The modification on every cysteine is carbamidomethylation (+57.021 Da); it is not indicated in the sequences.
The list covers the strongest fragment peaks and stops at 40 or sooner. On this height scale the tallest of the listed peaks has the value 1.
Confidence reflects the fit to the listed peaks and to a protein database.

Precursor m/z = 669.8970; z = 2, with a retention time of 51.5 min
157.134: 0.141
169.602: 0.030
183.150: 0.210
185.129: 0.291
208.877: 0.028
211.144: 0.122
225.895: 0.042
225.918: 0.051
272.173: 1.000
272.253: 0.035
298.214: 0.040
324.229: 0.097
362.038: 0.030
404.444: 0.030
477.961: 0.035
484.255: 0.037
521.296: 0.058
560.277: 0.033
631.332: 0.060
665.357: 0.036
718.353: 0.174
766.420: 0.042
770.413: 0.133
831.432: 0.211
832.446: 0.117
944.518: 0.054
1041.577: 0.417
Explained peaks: y2 272.173, y9 1041.577, b2 185.129, y7 831.432, int. LP-CO 183.150, y6 718.353, a2 157.134, int. LP 211.144, int. LLP 324.229, y5 631.332, y9 2+ 521.296, y8 944.518, b3 298.214, y4 484.255
Interpretation: ALLPILSFPDPR
Confidence in the match: high
Competing matches: none close
Modifications: none; Elemental formula: C64H103N15O16; Calculated mass: 1337.7707 Da; Error: +6.5 ppm; Matched intensity: 82%; Bonds covered: 8 of 11

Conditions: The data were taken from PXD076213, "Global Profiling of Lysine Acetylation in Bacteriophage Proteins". Protease used: trypsin. Peptides were fragmented with HCD and the spectra were recorded on Q Exactive HF.